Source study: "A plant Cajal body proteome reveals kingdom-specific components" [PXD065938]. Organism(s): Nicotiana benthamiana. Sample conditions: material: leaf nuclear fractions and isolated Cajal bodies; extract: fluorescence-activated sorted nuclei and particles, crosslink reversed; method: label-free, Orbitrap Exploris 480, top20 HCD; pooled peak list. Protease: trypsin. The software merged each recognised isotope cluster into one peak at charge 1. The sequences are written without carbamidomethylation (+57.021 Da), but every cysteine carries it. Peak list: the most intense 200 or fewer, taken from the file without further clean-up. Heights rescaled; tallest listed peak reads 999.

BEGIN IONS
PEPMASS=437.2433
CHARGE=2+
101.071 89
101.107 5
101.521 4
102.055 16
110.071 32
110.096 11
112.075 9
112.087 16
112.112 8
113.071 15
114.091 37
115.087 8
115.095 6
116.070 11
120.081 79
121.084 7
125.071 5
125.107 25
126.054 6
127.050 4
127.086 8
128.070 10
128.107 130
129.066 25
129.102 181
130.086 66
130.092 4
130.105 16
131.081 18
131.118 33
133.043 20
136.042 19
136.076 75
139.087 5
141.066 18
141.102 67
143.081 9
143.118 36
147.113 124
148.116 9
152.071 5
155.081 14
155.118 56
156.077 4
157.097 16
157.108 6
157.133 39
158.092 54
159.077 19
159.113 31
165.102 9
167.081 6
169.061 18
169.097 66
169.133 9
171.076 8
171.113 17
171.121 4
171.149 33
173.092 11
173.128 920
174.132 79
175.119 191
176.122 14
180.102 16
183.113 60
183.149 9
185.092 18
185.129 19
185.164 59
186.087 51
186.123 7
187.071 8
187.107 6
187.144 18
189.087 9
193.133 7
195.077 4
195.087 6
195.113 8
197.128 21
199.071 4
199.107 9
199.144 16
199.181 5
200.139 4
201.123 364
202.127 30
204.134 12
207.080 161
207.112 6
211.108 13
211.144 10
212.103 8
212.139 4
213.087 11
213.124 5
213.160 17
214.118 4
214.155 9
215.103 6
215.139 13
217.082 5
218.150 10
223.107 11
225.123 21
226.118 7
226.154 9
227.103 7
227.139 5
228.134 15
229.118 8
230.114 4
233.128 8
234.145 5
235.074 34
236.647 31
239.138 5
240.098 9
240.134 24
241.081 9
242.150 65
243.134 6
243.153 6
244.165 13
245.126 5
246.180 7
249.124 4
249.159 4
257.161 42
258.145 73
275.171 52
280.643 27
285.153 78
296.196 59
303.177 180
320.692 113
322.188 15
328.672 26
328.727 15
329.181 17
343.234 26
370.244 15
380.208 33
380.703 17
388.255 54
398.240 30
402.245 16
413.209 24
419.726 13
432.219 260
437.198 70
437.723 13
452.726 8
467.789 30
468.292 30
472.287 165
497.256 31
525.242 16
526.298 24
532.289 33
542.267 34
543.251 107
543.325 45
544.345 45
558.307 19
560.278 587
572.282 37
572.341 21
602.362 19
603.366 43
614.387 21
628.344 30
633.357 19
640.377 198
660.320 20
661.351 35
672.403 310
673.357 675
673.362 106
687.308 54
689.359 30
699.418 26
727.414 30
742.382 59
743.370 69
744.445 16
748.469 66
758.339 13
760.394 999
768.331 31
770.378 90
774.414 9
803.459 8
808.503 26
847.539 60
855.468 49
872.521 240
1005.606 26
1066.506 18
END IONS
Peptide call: LSLQEQR
Estimated probability: 0.98
Calculated mass: 872.4716 Da
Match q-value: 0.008
Neutral mass: 872.472 Da
Order not fixed by the main ion series: none
Identified fragments: 175.119 -> y1 +R; 303.177 -> y2 +Q; 432.219 -> y3 +E; 560.278 -> y4 +Q; 280.643 -> y4++; 673.362 -> y5 +L; 760.394 -> y6 +S; 380.703 -> y6++; 201.123 -> b2 +LS; 157.108 -> y1-H2O; 158.092 -> y1-NH3; 542.267 -> y4-H2O; 543.251 -> y4-NH3; 328.672 -> y5-NH3++; 742.382 -> y6-H2O; 743.370 -> y6-NH3; 183.113 -> b2-H2O; 296.196 -> b3-H2O; 173.128 -> a2; 214.155 -> int. LQ-CO; 242.150 -> int. LQ; 329.181 -> int. SLQ; 101.071 -> imm. Q; 102.055 -> imm. E; 112.087 -> imm. R-NH3; 174.132 -> a2 isotope; 176.122 -> y1 isotope; 202.127 -> b2 isotope; 243.153 -> int. LQ isotope